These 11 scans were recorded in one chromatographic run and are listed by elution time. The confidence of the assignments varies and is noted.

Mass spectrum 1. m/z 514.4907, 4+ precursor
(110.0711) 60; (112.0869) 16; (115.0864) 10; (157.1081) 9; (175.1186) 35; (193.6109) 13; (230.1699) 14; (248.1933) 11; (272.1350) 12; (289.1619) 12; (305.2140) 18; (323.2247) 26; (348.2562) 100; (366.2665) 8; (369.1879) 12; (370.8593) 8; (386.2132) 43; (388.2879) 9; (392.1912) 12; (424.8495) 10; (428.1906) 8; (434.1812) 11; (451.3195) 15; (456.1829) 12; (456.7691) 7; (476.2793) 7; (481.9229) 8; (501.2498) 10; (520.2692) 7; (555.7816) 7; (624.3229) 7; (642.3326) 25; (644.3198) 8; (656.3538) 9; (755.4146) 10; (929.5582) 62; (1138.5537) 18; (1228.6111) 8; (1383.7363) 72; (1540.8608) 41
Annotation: 175.1186 y1 | 289.1619 y3 | 386.2132 y4 | 193.6109 y4^2 | 642.3326 y6 | 755.4146 y7 | 434.1812 b8^3 | 157.1081 y1-H2O | 272.1350 y3-NH3 | 369.1879 y4-NH3 | 110.0711 imm H | 112.0869 imm R-NH3 | 305.2140 intact tag
Peptide call: (tmtpro)-RDS(ph)DM(ox)TGHIQQPGGR, toss-up or (tmtpro)-RDSDM(ox)T(ph)GHIQQPGGR, long shot
Neutral mass: 2053.934 Da

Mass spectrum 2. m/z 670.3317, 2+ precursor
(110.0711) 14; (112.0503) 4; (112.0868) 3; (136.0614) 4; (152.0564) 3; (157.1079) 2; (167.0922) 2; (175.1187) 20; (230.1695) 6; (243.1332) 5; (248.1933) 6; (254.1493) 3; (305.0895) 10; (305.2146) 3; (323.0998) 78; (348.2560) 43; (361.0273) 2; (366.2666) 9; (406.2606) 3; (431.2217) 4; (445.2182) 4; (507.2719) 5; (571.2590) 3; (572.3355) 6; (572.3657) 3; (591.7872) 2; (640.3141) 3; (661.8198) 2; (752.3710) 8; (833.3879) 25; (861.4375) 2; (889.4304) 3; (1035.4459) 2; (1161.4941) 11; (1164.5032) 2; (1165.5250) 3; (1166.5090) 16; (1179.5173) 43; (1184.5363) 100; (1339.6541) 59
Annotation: 175.1187 y1 | 833.3879 y7 | 507.2719 b2 | 752.3710 b5 | 889.4304 b6 | 445.2182 b6^2 | 157.1079 y1-H2O | 571.2590 y4-NH3 | 861.4375 a6 | 661.8198 precursor-NH3^2 | 1339.6541 precursor | 110.0711 imm H | 112.0868 imm R-NH3 | 305.2146 intact tag
Peptide call: (tmtpro)-SDTSGHFER, toss-up
Neutral mass: 1338.649 Da

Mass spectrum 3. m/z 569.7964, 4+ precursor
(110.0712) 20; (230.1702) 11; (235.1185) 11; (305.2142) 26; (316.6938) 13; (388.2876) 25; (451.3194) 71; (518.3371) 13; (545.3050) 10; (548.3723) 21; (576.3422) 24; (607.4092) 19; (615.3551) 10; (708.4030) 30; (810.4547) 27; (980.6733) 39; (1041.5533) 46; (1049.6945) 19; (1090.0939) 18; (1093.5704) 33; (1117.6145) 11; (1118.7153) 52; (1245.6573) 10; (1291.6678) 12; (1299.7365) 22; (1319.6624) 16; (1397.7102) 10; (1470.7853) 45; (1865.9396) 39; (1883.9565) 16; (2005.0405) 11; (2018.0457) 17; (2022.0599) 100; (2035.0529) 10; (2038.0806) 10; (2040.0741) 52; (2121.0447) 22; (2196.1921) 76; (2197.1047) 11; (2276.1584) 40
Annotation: 451.3194 y1 | 708.4030 y3 | 518.3371 b2 | 316.6938 b3^2 | 1117.6145 b7 | 1245.6573 b8 | 615.3551 b3-NH3 | 1470.7853 b10-H3PO4 | 545.3050 precursor-H3PO4^4 | 2276.1584 precursor | 305.2142 intact tag
Peptide call: (tmtpro)-GRNPPQYQRS(ph)PC(cam)K(tmtpro), very likely
Modified residues: a TMTpro tag on the N-terminus, phosphorylation on S10, carbamidomethylation on C12 and a TMTpro tag on K13; Elemental formula: C82[13C]14H157N26[15N]4O29PS; Neutral mass: 2275.156 Da; Order not shown by the fragments: G1-R2, P4-Y7, R9-S10, P11-C12

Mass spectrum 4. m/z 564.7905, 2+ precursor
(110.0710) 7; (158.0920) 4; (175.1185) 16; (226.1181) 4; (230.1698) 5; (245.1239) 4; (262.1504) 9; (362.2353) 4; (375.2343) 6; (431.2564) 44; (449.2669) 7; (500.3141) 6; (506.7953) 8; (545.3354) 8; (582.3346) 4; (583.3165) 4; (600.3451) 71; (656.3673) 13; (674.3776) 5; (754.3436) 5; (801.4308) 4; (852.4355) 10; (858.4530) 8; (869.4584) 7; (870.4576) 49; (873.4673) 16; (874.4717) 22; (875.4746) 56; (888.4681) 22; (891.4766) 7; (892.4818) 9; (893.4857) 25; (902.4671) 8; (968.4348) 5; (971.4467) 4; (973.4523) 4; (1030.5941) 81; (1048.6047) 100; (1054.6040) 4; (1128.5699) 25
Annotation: 175.1185 y1 | 375.2343 y3 | 600.3451 y5 | 362.2353 b1 | 754.3436 b4 | 158.0920 y1-NH3 | 582.3346 y5-H2O | 583.3165 y5-NH3 | 431.2564 b2-H3PO4 | 656.3673 b4-H3PO4 | 1128.5699 precursor
Peptide call: (tmtpro)-GS(ph)PQTVR, toss-up or (tmtpro)-GS(ph)QPTVR, long shot or (tmtpro)-PQS(ph)GLSR, long shot
Neutral mass: 1127.566 Da

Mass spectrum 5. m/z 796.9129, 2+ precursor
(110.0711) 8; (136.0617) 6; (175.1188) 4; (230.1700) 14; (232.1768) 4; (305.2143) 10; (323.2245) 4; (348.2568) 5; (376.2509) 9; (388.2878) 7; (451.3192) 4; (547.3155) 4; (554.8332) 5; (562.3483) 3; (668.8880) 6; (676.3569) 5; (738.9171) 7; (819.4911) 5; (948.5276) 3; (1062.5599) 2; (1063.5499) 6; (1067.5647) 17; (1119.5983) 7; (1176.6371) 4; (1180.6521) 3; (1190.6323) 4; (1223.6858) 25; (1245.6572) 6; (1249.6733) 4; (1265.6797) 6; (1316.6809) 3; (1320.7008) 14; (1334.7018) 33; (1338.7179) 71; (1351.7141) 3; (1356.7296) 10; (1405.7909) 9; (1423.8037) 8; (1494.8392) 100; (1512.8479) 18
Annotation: 376.2509 b1 | 547.3155 b3 | 676.3569 b4 | 554.8332 b5^2 | 1223.6858 b6 | 668.8880 b7^2 | 819.4911 y5-H3PO4 | 948.5276 y6-H3PO4 | 1119.5983 y8-H3PO4 | 1405.7909 b8-H3PO4 | 348.2568 a1 | 305.2143 intact tag
Peptide call: (tmtpro)-AGNEK(tmtpro)DIS(ph)A, near certain
Modified residues: a TMTpro tag on the N-terminus, a TMTpro tag on K5 and phosphorylation on S8; Elemental formula: C52[13C]14H112N13[15N]4O25P; Neutral mass: 1591.811 Da; Order not shown by the fragments: G2-N3, S8-A9

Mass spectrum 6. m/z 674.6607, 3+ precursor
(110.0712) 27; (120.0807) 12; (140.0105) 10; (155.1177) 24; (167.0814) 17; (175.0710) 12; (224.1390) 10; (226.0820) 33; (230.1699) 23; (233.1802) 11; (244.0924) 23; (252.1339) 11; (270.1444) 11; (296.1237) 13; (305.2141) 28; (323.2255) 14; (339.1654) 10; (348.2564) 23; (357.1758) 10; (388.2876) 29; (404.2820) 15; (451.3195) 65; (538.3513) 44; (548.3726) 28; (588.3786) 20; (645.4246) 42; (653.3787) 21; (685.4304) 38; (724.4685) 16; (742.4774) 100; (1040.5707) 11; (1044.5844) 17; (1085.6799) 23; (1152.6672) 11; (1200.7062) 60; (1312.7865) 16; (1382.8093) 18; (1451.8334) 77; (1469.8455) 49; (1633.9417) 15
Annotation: none made
Peptide call: unidentified
Neutral mass: 2020.960 Da

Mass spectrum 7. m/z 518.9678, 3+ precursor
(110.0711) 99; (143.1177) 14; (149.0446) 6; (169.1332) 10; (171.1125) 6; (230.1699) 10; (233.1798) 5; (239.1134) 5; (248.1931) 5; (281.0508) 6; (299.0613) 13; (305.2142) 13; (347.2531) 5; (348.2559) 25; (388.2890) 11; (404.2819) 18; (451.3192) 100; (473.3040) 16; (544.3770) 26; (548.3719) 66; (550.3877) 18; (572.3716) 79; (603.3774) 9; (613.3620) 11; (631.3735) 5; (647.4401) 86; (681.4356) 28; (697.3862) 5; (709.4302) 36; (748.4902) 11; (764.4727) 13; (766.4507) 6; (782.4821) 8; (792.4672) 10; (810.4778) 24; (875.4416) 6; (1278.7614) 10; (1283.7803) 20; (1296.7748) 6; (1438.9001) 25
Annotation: 451.3192 y1 | 550.3877 y2 | 647.4401 y3 | 748.4902 y4 | 404.2819 b1 | 473.3040 b2-H3PO4 | 572.3716 b3-H3PO4 | 709.4302 b4-H3PO4 | 810.4778 b5-H3PO4 | 239.1134 HT internal | 110.0711 imm H | 305.2142 intact tag
Peptide call: (tmtpro)-VS(ph)VHTPVK(tmtpro), likely
Neutral mass: 1553.882 Da

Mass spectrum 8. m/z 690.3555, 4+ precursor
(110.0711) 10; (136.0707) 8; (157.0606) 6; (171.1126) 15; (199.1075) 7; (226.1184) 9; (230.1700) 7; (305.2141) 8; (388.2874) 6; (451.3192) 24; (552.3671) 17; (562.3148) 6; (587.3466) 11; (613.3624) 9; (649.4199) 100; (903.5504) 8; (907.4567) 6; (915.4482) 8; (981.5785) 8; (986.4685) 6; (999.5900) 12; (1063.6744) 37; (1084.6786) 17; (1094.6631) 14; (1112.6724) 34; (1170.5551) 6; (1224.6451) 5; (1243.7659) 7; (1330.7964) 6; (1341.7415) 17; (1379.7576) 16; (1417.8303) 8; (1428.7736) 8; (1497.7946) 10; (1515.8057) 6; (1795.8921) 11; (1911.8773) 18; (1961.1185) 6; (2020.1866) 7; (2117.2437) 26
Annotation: none made
Peptide call: not identified
Neutral mass: 2757.393 Da

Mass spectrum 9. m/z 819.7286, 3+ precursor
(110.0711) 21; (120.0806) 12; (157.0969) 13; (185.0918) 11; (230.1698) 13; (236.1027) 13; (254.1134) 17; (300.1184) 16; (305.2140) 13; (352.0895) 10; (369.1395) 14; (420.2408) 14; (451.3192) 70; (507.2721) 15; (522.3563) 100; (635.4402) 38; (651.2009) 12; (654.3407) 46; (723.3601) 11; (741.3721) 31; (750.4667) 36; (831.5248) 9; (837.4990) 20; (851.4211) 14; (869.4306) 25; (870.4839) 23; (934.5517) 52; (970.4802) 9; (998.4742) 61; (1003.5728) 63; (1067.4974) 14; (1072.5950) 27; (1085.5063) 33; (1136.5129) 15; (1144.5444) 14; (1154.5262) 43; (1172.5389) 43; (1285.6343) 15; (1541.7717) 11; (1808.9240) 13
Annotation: 451.3192 y1 | 522.3563 y2 | 635.4402 y3 | 750.4667 y4 | 837.4990 y5 | 934.5517 y6 | 1285.6343 y9 | 420.2408 b1 | 507.2721 b2 | 654.3407 b3 | 741.3721 b4 | 869.4306 b5 | 998.4742 b6 | 1085.5063 b7 | 1172.5389 b8 | 1003.5728 y7-H3PO4 | 970.4802 y16-H3PO4^2 | 723.3601 b4-H2O | 851.4211 b5-H2O | 1067.4974 b7-H2O | 1154.5262 b8-H2O | 1144.5444 a8 | 157.0969 SP-CO internal | 185.0918 SP internal | 300.1184 PSD internal | 352.0895 PSS(ph) internal | 651.2009 PSS(ph)PSD internal | 120.0806 imm F | 305.2140 intact tag
Peptide call: (tmtpro)-DSFSQESSPSS(ph)PSDLAK(tmtpro), very likely or (tmtpro)-DSFSQESSPS(ph)SPSDLAK(tmtpro), long shot
Modified residues: a TMTpro tag on the N-terminus, phosphorylation on S11 and a TMTpro tag on K17; Elemental formula: C89[13C]14H164N21[15N]4O41P; Neutral mass: 2456.164 Da; Order not shown by the fragments: P9-S11

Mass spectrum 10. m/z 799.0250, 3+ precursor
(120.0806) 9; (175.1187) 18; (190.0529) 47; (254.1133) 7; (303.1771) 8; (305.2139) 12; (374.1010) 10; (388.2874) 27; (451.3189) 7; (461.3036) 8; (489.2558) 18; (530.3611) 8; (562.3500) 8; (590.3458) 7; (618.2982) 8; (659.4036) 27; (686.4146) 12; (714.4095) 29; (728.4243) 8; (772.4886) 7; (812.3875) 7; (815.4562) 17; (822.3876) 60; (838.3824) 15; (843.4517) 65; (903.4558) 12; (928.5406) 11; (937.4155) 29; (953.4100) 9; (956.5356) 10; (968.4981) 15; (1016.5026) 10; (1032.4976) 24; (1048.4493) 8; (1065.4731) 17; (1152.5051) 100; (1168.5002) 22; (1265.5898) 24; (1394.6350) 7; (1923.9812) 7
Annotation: none made
Peptide call: no reliable match
Neutral mass: 2394.053 Da

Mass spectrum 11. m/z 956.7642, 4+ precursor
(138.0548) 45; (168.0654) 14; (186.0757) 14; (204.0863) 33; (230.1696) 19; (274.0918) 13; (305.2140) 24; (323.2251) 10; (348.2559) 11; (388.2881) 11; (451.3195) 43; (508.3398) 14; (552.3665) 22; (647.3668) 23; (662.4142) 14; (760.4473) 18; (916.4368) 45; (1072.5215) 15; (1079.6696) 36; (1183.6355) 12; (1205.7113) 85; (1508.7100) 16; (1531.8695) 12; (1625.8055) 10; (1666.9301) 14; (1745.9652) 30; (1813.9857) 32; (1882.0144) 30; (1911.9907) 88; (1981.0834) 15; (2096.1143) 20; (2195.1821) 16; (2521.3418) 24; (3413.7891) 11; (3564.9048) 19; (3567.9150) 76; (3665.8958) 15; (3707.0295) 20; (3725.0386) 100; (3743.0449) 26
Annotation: 451.3195 y1 | 552.3665 y2 | 1666.9301 y9 | 1882.0144 y11 | 1981.0834 y12 | 2096.1143 y13 | 2195.1821 y14 | 2521.3418 y17 | 1079.6696 b5 | 1205.7113 b7-H3PO4 | 1531.8695 b10-H3PO4 | 1745.9652 b12-H3PO4 | 305.2140 intact tag
Peptide call: (tmtpro)-K(tmtpro)LGGDGS(ph)PTQVDVSQFGSFK(tmtpro)EDTK(tmtpro), very likely
Modified residues: a TMTpro tag on the N-terminus, a TMTpro tag on K1, phosphorylation on S7, a TMTpro tag on K20 and a TMTpro tag on K24; Elemental formula: C141[13C]28H272N33[15N]8O55P; Neutral mass: 3823.028 Da; Order not shown by the fragments: K1-D5, G6-S7, P8-Q10, S14-Q15, F16-D22

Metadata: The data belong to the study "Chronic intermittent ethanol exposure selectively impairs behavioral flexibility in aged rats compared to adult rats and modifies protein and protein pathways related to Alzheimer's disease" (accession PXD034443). The origin of the sample is Rattus norvegicus. The sample: material: hippocampus; time: aged (70 weeks old at start); extract: phosphopeptide enrichment; tmt mix: ethanol gavage and water gavage rats; fraction: 4. The proteins had been digested by trypsin. Acquisition was done on Q Exactive HF.